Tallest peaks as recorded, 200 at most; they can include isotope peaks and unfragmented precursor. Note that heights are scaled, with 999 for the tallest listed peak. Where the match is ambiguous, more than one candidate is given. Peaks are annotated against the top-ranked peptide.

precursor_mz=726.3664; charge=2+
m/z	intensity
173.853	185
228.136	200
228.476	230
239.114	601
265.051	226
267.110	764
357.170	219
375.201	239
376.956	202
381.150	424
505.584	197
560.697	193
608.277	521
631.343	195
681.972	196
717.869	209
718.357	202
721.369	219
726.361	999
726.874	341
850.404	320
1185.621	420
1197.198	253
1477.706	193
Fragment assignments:
375.201: y(3) +NNK
1185.621: y(10)
267.110: b(2) +HE
381.150: b(3) +N
608.277: b(5) +IN
721.369: b(6) +I
850.404: b(7) +E
239.114: a(2)
726.361: parent++
Rank 1: HENINIENINNK
P(correct): 0.99
Elemental formula: C60H98N20O22
Mass error: +1.2 ppm
Bonds covered: 6 of 11
Precursor neutral mass: 1450.718 Da

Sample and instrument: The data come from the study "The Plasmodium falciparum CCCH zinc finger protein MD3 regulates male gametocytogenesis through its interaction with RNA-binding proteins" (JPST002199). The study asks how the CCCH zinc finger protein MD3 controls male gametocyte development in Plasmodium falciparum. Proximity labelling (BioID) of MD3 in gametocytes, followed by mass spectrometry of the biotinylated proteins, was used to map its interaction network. Conditions of this sample: organism: Plasmodium falciparum. Proteolysis: trypsin. Fragmentation mode: HCD.